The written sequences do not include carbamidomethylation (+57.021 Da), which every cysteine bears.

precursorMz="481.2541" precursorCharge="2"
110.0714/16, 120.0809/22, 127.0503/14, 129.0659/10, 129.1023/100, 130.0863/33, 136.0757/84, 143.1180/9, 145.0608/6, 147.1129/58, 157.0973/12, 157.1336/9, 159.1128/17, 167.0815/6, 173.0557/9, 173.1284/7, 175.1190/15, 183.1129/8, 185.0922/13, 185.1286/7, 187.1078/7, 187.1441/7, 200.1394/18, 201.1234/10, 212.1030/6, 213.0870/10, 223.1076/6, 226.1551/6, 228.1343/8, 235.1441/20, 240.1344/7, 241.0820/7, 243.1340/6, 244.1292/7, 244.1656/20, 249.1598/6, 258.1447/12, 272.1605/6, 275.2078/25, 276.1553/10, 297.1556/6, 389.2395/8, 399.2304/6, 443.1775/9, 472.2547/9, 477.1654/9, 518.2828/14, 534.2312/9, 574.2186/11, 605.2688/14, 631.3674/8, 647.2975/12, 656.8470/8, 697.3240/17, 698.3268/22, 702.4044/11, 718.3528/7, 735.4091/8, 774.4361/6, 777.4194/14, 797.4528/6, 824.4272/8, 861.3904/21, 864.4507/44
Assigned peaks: 129.1023: y1-H2O | 130.0863: y1-NH3 | 147.1129: y1 | 157.0973: a2 | 167.0815: b2-H2O | 185.0922: b2 | 275.2078: y2 | 443.1775: b4 | 472.2547: precursor-H2O 2+ | 477.1654: int. SEEM | 574.2186: b5 | 777.4194: y6 | 864.4507: y7
Peptide call: PSEEMIKK
Certainty: high, 99%
Chemical formula: C41H72N10O14S
Error: -1.4 ppm
Explained intensity: 36%
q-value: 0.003
Protein's organism: Sulfurospirillum multivorans
Cleavage: one end was not made by the enzyme
Order not shown by the fragments: none

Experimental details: The study's record names Sulfurospirillum multivorans and Sulfurospirillum cavolei NBRC 109482. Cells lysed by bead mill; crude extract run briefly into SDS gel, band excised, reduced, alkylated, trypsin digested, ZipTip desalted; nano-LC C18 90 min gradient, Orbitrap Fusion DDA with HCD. Sample details: material: cells; extract: crude extract, short SDS gel cleanup. The proteins underwent trypsin digestion. Which instrument and fragmentation? Orbitrap Fusion and HCD.